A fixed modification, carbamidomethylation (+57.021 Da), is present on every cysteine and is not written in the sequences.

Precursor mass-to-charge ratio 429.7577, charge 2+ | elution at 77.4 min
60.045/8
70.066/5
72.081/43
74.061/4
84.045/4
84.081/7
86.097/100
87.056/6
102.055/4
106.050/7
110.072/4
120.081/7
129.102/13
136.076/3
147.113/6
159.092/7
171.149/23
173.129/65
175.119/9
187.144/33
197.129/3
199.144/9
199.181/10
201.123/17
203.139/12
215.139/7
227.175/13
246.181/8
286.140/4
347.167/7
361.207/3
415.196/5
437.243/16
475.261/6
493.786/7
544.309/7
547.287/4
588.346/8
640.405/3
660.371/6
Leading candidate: VVIWDVK (prob. 0.98)
Chemical formula: C42H67N9O10
Precursor error: -0.3 ppm
Cleavages seen: 5 of 6
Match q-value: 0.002
Protein's organism: Nematostella vectensis
Residues whose order the peaks leave open: none
Peak annotations:
m/z 72.08: imm(V)
m/z 84.08: imm(K-NH3)
m/z 86.10: imm(L/I)
m/z 129.10: y1-H2O
m/z 147.11: y1
m/z 159.09: imm(W)
m/z 171.15: a2
m/z 199.14: b2
m/z 246.18: y2
m/z 361.21: y3
m/z 415.20: int. IWD
m/z 547.29: y4
m/z 660.37: y5

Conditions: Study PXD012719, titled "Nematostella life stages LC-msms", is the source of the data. organism=Nematostella vectensis. The proteins were cleaved with trypsin. Fragmentation: HCD; instrument: Q Exactive.